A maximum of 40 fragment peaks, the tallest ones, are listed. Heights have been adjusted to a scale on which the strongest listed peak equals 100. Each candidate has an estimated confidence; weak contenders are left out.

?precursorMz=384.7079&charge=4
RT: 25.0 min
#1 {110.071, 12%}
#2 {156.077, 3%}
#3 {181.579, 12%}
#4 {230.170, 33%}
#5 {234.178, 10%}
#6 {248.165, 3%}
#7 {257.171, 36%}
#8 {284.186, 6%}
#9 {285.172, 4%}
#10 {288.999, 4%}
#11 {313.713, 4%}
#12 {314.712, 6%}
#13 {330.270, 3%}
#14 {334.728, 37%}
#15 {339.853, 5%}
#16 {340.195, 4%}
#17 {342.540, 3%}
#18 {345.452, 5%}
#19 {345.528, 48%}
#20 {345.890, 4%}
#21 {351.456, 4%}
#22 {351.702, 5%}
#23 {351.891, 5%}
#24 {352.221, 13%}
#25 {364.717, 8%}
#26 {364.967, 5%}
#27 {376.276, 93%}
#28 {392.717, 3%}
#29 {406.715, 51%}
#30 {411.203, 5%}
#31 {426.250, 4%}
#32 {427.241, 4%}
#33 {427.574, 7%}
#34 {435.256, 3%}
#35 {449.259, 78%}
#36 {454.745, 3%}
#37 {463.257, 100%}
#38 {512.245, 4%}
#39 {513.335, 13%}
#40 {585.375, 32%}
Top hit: [+229.1629]-NS[+79.9663]RENIHK[+229.1629], probability 99%
Mods: a TMT 6/10/11-plex tag on the N-terminus, phosphorylation on S2 and a TMT 6/10/11-plex tag on K8 | Mass error: +0.1 ppm | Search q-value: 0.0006 | Source protein: Protein phosphatase 1 regulatory subunit 21 N-terminal domain-containing protein (PF3D7_0406700, C0H492) | Location: 82-89 | Precursor neutral mass: 1534.802 Da | Order not fixed by the main ion series: N1-S2, E4-N5
Fragment matches: 110.071 -> immonium H; 230.170 -> cleaved tag; 257.171 -> y2^2; 285.172 -> b3-H3PO4^2; 313.713 -> y3^2; 342.540 -> y6^3; 376.276 -> y1; 406.715 -> b5-H3PO4^2; 426.250 -> y5-H2O^2; 435.256 -> y5^2; 463.257 -> b6-H3PO4^2; 512.245 -> b6^2; 513.335 -> y2

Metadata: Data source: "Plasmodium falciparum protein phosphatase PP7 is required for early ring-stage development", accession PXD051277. The sample under study is from Plasmodium falciparum 3D7. Saponin-lysed schizont pellets, urea lysis, LysC/trypsin digestion, TMT10plex labelling and pooling, SMOAC (TiO2 then Fe-NTA) phosphopeptide enrichment, basic reversed-phase fractionation; Orbitrap Eclipse with HCD MS2 or SPS-MS3 acquisition. The sample: strain: 3D7 DiCre PP7-HA:loxP; material: schizonts (saponin-lysed parasite pellet); medium: RPMI 1640 with Albumax II in human erythrocytes; extract: SMOAC phosphopeptide enrichment, basic reversed-phase fractionation; tmt channels: vehicle (DMSO) vs rapamycin-induced PP7 disruption, 5 each; fraction: fraction 4. Proteolytic enzyme: trypsin. Instrument: Orbitrap Eclipse, CID.